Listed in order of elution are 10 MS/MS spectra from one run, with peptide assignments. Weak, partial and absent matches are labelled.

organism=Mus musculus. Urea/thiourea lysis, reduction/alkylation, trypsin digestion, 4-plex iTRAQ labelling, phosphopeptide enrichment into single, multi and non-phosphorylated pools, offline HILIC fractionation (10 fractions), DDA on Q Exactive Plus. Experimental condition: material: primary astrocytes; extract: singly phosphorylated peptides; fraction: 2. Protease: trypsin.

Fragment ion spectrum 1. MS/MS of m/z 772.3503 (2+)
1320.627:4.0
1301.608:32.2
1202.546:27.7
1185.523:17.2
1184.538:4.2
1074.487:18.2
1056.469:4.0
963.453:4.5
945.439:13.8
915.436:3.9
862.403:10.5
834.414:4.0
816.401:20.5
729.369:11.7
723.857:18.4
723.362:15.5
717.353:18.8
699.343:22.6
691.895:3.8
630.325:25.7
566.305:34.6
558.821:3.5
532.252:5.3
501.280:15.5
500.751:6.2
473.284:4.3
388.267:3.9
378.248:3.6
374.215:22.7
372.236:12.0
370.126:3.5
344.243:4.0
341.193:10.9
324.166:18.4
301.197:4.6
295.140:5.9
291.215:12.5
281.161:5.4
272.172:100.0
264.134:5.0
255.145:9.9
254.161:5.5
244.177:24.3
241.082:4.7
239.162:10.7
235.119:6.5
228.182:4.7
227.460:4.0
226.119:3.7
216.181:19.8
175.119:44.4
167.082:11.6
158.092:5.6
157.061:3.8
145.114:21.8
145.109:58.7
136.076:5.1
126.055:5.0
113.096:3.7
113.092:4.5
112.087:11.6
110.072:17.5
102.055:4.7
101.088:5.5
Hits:
* (+144.10)-VQEESYPQS(+79.97)PR (very high)
PTMs: an iTRAQ 4-plex tag on the N-terminus and phosphorylation on S9
Observed mass: 1542.686 Da
Peak labels:
- y2, 272.172
- whole tag, 145.109
- y1, 175.119
- y5-H3PO4, 566.305
- y10-H3PO4, 1202.546
- b4, 630.325
- b1, 244.177
- b5-H2O, 699.343
- y7-H3PO4, 816.401
- a1, 216.181
- b5, 717.353
- precursor-H3PO4 2+ iso1, 723.857
- y9-H3PO4, 1074.487
- b3, 501.280
- precursor-H3PO4 2+, 723.362
- y8-H3PO4, 945.439
- b2, 372.236
- y6-H3PO4, 729.369
- immonium R-NH3, 112.087
- y3-H3PO4, 341.193
- b6-H2O, 862.403
- y2-NH3, 255.145
- y1-NH3, 158.092
- y2-H2O, 254.161
- immonium Y, 136.076
- immonium E, 102.055
- a3, 473.284
- a2, 344.243
- internal PQ, 226.119

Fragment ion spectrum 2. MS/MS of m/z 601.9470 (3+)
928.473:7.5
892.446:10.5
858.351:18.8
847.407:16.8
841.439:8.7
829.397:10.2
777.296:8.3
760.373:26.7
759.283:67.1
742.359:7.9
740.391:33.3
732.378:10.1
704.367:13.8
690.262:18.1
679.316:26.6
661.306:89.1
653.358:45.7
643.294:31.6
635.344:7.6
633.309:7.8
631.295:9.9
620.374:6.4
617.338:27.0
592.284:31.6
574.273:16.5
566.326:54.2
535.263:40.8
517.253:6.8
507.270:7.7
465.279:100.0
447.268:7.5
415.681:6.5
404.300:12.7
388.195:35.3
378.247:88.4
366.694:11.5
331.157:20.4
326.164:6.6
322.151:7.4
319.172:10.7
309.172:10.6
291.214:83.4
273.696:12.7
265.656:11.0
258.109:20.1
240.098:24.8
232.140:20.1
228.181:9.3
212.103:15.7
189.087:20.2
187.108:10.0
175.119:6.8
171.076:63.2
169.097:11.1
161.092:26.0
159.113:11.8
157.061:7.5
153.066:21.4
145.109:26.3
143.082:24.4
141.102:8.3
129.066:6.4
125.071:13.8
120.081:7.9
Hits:
* (+144.10)-SSS(+79.97)FGSVSTSSTSSK(+144.10) (high)
PTMs: an iTRAQ 4-plex tag on the N-terminus, phosphorylation on S3 and an iTRAQ 4-plex tag on K15
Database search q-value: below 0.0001
Observed mass: 1802.819 Da
Peak labels:
- y3, 465.279
- y2, 378.247
- y1, 291.214
- b6-H2O, 759.283
- internal ST-H2O, 171.076
- y4, 566.326
- y5, 653.358
- b4-H3PO4, 535.263
- b3-H3PO4, 388.195
- y6, 740.391
- b5-H3PO4, 592.284
- b6-H3PO4, 679.316
- whole tag, 145.109
- internal ST-CO, 161.092
- internal ST, 189.087
- b1, 232.140
- b7-H2O, 858.351
- b5, 690.262
- internal SV-CO, 159.113
- internal SV-H2O, 169.097
- b2, 319.172
- internal SV, 187.108
- y7, 841.439
- b6, 777.296
- immonium F, 120.081
- y5-H2O, 635.344
- y3-H2O, 447.268
- y8, 928.473

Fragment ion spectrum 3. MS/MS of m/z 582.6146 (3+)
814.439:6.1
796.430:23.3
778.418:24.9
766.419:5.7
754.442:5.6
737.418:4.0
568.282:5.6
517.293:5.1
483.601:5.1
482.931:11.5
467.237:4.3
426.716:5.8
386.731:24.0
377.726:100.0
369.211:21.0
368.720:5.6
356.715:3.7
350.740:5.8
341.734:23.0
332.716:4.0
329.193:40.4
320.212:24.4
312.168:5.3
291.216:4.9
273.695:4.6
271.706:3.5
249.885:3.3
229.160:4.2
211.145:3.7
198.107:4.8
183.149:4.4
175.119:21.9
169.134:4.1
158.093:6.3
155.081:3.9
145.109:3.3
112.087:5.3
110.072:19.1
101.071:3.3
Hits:
* (+144.10)-RRIS(+79.97)DPLTSS(+79.97)PGR (moderate)
* (+144.10)-RRIS(+79.97)DPLTS(+79.97)SPGR (very low)
Localization is not certain.
Observed mass: 1744.822 Da
Peak labels for the first candidate:
- b5-H3PO4 2+, 377.726
- y3, 329.193
- b4-H3PO4 2+, 320.212
- y8-H3PO4, 796.430
- y1, 175.119
- y1-NH3, 158.093
- b5 2+, 426.716
- b5-H3PO4, 754.442
- y3-NH3, 312.168
- immonium R-NH3, 112.087
- internal PL-CO, 183.149
- b2 2+, 229.160
- internal PG, 155.081
- internal PL, 211.145
- whole tag, 145.109

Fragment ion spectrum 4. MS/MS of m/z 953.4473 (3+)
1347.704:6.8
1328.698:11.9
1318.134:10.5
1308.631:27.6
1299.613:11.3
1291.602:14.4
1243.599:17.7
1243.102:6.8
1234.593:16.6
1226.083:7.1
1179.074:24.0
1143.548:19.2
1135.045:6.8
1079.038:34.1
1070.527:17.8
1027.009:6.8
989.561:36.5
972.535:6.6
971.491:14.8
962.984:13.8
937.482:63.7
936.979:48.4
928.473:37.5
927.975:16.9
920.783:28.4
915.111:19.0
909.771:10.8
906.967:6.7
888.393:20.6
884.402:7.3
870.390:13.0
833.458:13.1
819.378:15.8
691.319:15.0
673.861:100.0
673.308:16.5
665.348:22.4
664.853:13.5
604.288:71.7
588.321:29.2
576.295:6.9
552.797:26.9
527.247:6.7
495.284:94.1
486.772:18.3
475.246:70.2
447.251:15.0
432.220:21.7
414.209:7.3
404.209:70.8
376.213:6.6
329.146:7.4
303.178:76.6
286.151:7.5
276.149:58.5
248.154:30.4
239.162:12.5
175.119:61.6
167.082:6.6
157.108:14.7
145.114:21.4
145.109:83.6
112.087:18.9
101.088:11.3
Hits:
* (+144.10)-MQAESQS(+79.97)PTNVDLEDK(+144.10)EREQR (very high)
PTMs: an iTRAQ 4-plex tag on the N-terminus, phosphorylation on S7 and an iTRAQ 4-plex tag on K16
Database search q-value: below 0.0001
Observed mass: 2857.320 Da
Peak labels:
- y9 2+, 673.861
- y6 2+, 495.284
- whole tag, 145.109
- y2, 303.178
- b4, 604.288
- b2, 404.209
- b3, 475.246
- y14 2+ iso1, 937.482
- y1, 175.119
- b1, 276.149
- y14 2+, 936.979
- y14-NH3 2+, 928.473
- y6, 989.561
- y17-H3PO4 2+, 1079.038
- a1, 248.154
- y4, 588.321
- precursor-H3PO4 3+, 920.783
- y7 2+, 552.797
- y19-H3PO4 2+, 1179.074
- y9-NH3 2+, 665.348
- y3, 432.220
- b7-H3PO4, 888.393
- y18-H3PO4 2+, 1143.548
- immonium R-NH3, 112.087
- y6-NH3 2+, 486.772
- y20-H3PO4 2+ iso1, 1243.599
- y14-H2O 2+, 927.975
- b5-H2O, 673.308
- b6, 819.378
- b5, 691.319
- a3, 447.251
- y15-H3PO4 2+, 971.491
- y1-H2O, 157.108
- y9-H2O 2+, 664.853
- y9-H2O, 1328.698
- b11-H3PO4, 1299.613
- y2-NH3, 286.151
- internal QAE, 329.146
- y3-H2O, 414.209
- a4, 576.295
- y20-H3PO4 2+, 1243.102
- internal PTNVD, 527.247
- a2, 376.213
- y6-NH3, 972.535

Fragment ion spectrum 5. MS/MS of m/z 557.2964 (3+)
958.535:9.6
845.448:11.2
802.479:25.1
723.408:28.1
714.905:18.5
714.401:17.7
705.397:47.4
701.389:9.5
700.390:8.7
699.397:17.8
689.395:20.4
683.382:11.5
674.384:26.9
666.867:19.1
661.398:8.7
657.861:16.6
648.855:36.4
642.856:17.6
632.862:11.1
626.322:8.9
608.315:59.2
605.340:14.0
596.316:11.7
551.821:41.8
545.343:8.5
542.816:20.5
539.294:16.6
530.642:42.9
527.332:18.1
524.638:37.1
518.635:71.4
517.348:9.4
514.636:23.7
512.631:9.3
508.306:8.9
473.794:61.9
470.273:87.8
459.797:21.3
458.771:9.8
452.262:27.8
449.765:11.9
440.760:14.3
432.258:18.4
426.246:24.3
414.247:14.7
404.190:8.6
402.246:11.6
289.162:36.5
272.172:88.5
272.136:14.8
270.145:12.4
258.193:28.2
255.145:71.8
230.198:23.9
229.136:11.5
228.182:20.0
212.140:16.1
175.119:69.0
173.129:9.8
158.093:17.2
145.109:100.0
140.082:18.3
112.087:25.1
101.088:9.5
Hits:
* (+144.10)-LSSLEK(+144.10)SS(+79.97)PTPR (high)
* (+144.10)-LSSLEK(+144.10)S(+79.97)SPTPR (very low)
Localization is not certain.
PTMs: an iTRAQ 4-plex tag on the N-terminus, an iTRAQ 4-plex tag on K6 and phosphorylation on S8
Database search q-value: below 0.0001
Observed mass: 1668.867 Da
Peak labels for the first candidate:
- whole tag, 145.109
- y2, 272.172
- y4, 470.273
- y2-NH3, 255.145
- y1, 175.119
- b6 2+, 473.794
- b8-H3PO4 2+, 551.821
- precursor-H3PO4 3+, 524.638
- b1, 258.193
- y4-H2O, 452.262
- b5, 674.384
- immonium R-NH3, 112.087
- a1, 230.198
- b3, 432.258
- b4-H2O, 527.332
- b11-H3PO4 2+, 699.397
- y1-NH3, 158.093
- y11-H3PO4 2+, 657.861
- y5-H3PO4, 539.294
- b3-H2O, 414.247
- y7-H3PO4 2+, 449.765
- internal EK(+144.10), 402.246
- a4, 517.348
- y6-H3PO4, 626.322
- b7-H2O 2+, 508.306
- b4, 545.343

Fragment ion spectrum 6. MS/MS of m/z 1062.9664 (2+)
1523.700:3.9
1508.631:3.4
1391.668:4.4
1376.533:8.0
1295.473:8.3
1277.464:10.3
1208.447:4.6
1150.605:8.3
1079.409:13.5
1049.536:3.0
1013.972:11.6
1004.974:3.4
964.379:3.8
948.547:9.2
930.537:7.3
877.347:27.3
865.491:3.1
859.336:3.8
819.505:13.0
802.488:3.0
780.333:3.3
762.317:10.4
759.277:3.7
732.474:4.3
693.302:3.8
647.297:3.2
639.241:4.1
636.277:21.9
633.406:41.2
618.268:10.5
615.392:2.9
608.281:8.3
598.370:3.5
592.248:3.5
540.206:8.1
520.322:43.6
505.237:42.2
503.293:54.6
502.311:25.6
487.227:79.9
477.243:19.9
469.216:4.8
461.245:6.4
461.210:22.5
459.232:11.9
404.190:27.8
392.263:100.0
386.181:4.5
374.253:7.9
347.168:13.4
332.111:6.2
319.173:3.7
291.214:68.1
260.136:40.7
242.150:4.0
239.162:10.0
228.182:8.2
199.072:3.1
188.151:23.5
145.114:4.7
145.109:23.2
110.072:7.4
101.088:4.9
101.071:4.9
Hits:
* (+144.10)-DSGTMGS(+79.97)DSDESVIQTK(+144.10) (high)
* (+144.10)-DSGTMGSDS(+79.97)DESVIQTK(+144.10) (very low)
Localization is not certain.
PTMs: an iTRAQ 4-plex tag on the N-terminus, phosphorylation on S7 and an iTRAQ 4-plex tag on K17
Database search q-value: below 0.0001
Observed mass: 2123.918 Da
Peak labels for the first candidate:
- y2, 392.263
- b4-H2O, 487.227
- y1, 291.214
- y3-NH3, 503.293
- y3, 520.322
- b4, 505.237
- y4, 633.406
- b1, 260.136
- b3, 404.190
- b8-H3PO4, 877.347
- y3-H2O, 502.311
- whole tag, 145.109
- b5, 636.277
- a4, 477.243
- b10-H3PO4, 1079.409
- b2, 347.168
- y6, 819.505
- precursor-H3PO4 2+, 1013.972
- b5-H2O, 618.268
- b7-H3PO4, 762.317
- y7, 948.547
- a5, 608.281
- b12-H3PO4, 1295.473
- y9, 1150.605
- y2-H2O, 374.253
- y7-H2O, 930.537
- internal SDE, 332.111
- immonium Q, 101.071
- b11-H3PO4, 1208.447
- b3-H2O, 386.181
- y12-H3PO4, 1391.668
- y5, 732.474
- internal IQ, 242.150
- b6, 693.302
- b9-H3PO4, 964.379
- a2, 319.173
- y4-H2O, 615.392

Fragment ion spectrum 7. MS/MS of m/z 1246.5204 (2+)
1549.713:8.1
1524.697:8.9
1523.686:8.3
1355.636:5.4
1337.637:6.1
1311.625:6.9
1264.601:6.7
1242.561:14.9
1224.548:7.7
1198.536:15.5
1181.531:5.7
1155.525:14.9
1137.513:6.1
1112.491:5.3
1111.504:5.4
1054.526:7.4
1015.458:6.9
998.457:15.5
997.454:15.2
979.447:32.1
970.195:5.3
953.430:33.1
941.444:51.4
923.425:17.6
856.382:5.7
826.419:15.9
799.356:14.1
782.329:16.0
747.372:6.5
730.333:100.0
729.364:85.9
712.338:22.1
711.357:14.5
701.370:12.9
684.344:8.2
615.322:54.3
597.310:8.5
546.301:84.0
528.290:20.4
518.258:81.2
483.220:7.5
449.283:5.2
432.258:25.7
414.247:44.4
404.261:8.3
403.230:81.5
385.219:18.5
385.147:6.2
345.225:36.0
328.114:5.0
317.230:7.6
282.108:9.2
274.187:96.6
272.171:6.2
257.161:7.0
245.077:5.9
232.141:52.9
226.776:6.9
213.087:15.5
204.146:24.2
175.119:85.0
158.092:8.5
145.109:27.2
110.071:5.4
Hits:
* (+144.10)-SLSNS(+79.97)NPDISGTPTS(+79.97)PDDEVR (high)
* (+144.10)-SLSNS(+79.97)NPDISGT(+79.97)PTSPDDEVR (very low)
Localization is not certain.
PTMs: an iTRAQ 4-plex tag on the N-terminus, phosphorylation on S5 and phosphorylation on S15
Observed mass: 2491.026 Da
Peak labels for the first candidate:
- y6, 730.333
- y2, 274.187
- b6-H3PO4, 729.364
- y1, 175.119
- b4, 546.301
- y3, 403.230
- y4, 518.258
- b5-H3PO4, 615.322
- b1, 232.141
- b8-H3PO4, 941.444
- b3-H2O, 414.247
- b2, 345.225
- whole tag, 145.109
- b3, 432.258
- a1, 204.146
- b4-H2O, 528.290
- y3-H2O, 385.219
- b7-H3PO4, 826.419
- internal PD, 213.087
- y9-H3PO4 iso1, 998.457
- y9-H3PO4, 997.454
- y11-H3PO4, 1155.525
- y12-H3PO4, 1242.561
- y7-H3PO4, 799.356
- y1-NH3, 158.092
- a3, 404.261
- a2, 317.230
- b9-H3PO4, 1054.526
- y2-NH3, 257.161
- internal DE, 245.077
- y13-H3PO4, 1355.636
- internal PDD, 328.114

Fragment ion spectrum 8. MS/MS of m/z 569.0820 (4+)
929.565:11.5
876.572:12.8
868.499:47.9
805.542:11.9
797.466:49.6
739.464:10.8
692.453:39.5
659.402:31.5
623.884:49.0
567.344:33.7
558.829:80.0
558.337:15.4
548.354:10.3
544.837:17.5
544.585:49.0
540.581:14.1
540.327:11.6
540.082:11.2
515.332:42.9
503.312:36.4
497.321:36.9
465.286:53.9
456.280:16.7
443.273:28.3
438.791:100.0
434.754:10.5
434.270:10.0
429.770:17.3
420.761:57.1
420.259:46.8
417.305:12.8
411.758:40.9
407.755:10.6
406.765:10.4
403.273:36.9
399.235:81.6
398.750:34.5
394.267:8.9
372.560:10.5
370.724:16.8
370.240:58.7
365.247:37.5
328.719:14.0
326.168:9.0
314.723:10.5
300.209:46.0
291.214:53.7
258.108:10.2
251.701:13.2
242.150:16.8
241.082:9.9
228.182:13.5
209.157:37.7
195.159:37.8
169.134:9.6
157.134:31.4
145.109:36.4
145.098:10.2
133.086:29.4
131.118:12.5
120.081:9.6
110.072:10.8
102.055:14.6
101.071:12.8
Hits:
* (+144.10)-K(+144.10)IS(+79.97)GTTALQEALK(+144.10)EK(+144.10) (very high)
PTMs: an iTRAQ 4-plex tag on the N-terminus, an iTRAQ 4-plex tag on K1, phosphorylation on S3, an iTRAQ 4-plex tag on K13 and an iTRAQ 4-plex tag on K15
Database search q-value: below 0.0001
Observed mass: 2272.299 Da
Peak labels:
- y5 2+, 438.791
- y7-NH3 2+, 558.829
- b7-H3PO4 2+, 465.286
- y1, 291.214
- precursor-H3PO4 4+, 544.585
- y8 2+, 623.884
- y2, 420.259
- b3-H3PO4 2+, 300.209
- internal LK(+144.10)E, 515.332
- y3, 692.453
- b1 2+, 209.157
- internal LK(+144.10)E-H2O, 497.321
- y4 2+, 403.273
- whole tag, 145.109
- y6 2+, 503.312
- y7 2+, 567.344
- y9 2+, 659.402
- precursor-H3PO4 4+ iso1, 544.837
- b6-H3PO4 2+, 429.770
- internal LQ, 242.150
- y7-H2O 2+, 558.337
- immonium E, 102.055
- b4-H3PO4 2+, 328.719
- b1, 417.305
- immonium Q, 101.071
- y5, 876.572
- y4, 805.542
- b7-H3PO4, 929.565
- internal QE, 258.108
- y4-H2O 2+, 394.267

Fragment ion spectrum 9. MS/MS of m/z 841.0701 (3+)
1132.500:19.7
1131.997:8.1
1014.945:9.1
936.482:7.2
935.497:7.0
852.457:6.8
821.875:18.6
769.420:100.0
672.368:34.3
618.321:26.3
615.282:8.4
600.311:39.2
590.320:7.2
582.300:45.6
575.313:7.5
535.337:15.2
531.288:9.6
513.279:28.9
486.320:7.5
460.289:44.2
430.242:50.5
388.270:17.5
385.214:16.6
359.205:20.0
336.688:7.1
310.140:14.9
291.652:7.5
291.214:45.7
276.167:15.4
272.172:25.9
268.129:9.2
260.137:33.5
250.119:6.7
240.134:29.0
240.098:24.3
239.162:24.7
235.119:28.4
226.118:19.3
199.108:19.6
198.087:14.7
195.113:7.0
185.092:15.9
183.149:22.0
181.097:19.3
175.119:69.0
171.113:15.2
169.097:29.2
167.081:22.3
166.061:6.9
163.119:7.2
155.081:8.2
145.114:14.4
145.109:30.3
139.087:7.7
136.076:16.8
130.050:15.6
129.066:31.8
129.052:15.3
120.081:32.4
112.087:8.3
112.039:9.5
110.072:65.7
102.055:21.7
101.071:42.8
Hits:
* (+144.10)-DVATSPISPTENNTT(+79.97)PPDALTR (high)
* (+144.10)-DVATSPISPTENNT(+79.97)TPPDALTR (very low)
Localization is not certain.
PTMs: an iTRAQ 4-plex tag on the N-terminus and phosphorylation on T15
Observed mass: 2520.188 Da
Peak labels for the first candidate:
- y7, 769.420
- y1, 175.119
- b3, 430.242
- y4, 460.289
- b5-H2O, 600.311
- y6, 672.368
- b1, 260.137
- whole tag, 145.109
- b4-H2O, 513.279
- b5, 618.321
- immonium E, 102.055
- b2, 359.205
- y7 2+, 385.214
- y2, 276.167
- internal PPD, 310.140
- b4, 531.288
- immonium R-NH3, 112.087
- y5, 575.313
- y6 2+, 336.688
- y8-H3PO4, 852.457

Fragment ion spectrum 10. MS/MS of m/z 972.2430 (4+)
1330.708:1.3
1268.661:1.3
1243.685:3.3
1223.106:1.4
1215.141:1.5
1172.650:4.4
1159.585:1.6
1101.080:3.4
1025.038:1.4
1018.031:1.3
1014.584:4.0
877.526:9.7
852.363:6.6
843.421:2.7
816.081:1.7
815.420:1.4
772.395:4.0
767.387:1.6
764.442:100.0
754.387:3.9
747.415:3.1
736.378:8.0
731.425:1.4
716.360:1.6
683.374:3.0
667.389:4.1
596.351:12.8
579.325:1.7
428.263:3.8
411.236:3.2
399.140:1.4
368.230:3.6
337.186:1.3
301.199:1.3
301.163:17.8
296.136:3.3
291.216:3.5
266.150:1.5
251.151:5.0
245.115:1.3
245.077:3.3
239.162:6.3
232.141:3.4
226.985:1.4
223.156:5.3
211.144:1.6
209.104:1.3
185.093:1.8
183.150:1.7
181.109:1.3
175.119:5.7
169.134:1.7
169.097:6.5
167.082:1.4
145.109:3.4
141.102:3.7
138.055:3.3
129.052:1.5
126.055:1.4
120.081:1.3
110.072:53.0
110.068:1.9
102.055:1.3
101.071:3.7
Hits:
* (+144.10)-SS(+79.97)PQLDPLRK(+144.10)S(+79.97)PTMEQAVQTASAHLPAPAPVGR (low)
* (+144.10)-S(+79.97)SPQLDPLRK(+144.10)S(+79.97)PTMEQAVQTASAHLPAPAPVGR (very low)
* (+144.10)-SS(+79.97)PQLDPLRK(+144.10)SPT(+79.97)MEQAVQTASAHLPAPAPVGR (very low)
* (+144.10)-SS(+79.97)PQLDPLRK(+144.10)SPTMEQAVQT(+79.97)ASAHLPAPAPVGR (very low)
Localization is not certain.
Observed mass: 3884.943 Da
Peak labels for the first candidate:
- y8, 764.442
- immonium H, 110.072
- b2-H3PO4, 301.163
- y6, 596.351
- y9, 877.526
- b6, 852.363
- internal PA, 169.097
- y1, 175.119
- internal HL-CO, 223.156
- internal HL, 251.151
- y12, 1172.650
- y7, 667.389
- y10, 1014.584
- b6-H3PO4, 754.387
- y4, 428.263
- internal PA-CO, 141.102
- immonium Q, 101.071
- b1, 232.141
- whole tag, 145.109
- internal SAH, 296.136
- y13, 1243.685
- y4-NH3, 411.236
- y8-NH3, 747.415
- y6-NH3, 579.325
- internal PL-CO, 183.150
- internal PL, 211.144
- internal PAP, 266.150
- b2, 399.140
- internal AH-CO, 181.109
- internal PAPA, 337.186
- internal AH, 209.104
- immonium E, 102.055